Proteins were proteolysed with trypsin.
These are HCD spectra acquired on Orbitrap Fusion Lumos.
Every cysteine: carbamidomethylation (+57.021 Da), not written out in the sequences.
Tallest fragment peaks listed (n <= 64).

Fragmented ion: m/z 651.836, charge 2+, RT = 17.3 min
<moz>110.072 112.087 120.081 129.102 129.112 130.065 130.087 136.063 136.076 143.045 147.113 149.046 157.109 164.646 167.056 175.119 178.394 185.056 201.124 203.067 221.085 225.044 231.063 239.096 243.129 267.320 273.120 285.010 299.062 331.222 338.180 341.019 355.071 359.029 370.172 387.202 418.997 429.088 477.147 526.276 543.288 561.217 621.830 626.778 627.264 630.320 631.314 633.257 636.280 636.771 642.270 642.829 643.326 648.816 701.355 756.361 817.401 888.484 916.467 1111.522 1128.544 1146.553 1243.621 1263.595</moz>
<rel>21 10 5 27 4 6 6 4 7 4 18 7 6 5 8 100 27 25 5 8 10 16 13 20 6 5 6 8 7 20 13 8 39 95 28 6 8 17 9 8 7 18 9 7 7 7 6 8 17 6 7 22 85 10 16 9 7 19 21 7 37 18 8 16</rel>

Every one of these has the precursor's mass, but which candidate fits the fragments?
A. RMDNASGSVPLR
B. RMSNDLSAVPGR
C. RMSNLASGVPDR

C

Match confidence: 0.99
Assigned peaks: 175.119 y1; 387.202 y3; 543.288 y5; 630.320 y6; 701.355 y7; 1146.553 y11; 817.401 b8; 916.467 b9; 1128.544 b11; 157.109 y1-H2O; 273.120 y2-NH3; 370.172 y3-NH3; 1111.522 b11-NH3; 129.112 a1; 642.829 prec-H2O^2+; 643.326 prec-NH3^2+; 112.087 Imm-R-NH3